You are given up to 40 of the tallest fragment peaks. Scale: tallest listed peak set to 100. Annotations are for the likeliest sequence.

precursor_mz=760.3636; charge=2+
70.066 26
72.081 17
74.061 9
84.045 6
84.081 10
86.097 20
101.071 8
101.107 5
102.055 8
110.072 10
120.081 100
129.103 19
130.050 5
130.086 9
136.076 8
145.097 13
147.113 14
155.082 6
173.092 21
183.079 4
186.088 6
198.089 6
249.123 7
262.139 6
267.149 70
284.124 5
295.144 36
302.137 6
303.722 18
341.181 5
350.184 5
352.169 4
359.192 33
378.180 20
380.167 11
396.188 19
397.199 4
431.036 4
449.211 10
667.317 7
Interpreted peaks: imm. P (70.066), imm. V (72.081), imm. T (74.061), imm. E-H2O (84.045), imm. K-NH3 (84.081), imm. K (101.107), imm. E (102.055), imm. H (110.072), imm. F (120.081), y1-H2O (129.103), y1-NH3 (130.086), TA-CO internal (145.097), y1 (147.113), TA-H2O internal (155.082), TA internal (173.092), AN internal (186.088), FT internal (249.123), y2 (262.139), a2 (267.149), TAE-H2O internal (284.124), b2 (295.144), TAE internal (302.137), y3-H2O (341.181), y3 (359.192), b3-H2O (378.180), ANGH internal (380.167), b3 (396.188), y6 (667.317)
Interpretation: FFTAESVANGHPDK
How sure: probable
Lower-ranked matches: none
Elemental formula: C68H98N18O22
Calculated mass: 1518.7103 Da
Error: +1.5 ppm
Explained intensity: 84%
Protein: S-adenosylmethionine synthase (metK, A0ABN9YW27)
Position in protein: 4-17
Taxon: Fructobacillus tropaeoli

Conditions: Sample: Fructobacillus tropaeoli. The sample: strain: CRL 2034; material: cell-free extract; medium: MRSf; time: 24 h growth; extract: size-exclusion chromatography selenium peak fraction, trypsin digest. Enzymatic digestion was performed using trypsin. MS2 spectra: HCD, acquired on Q Exactive HF.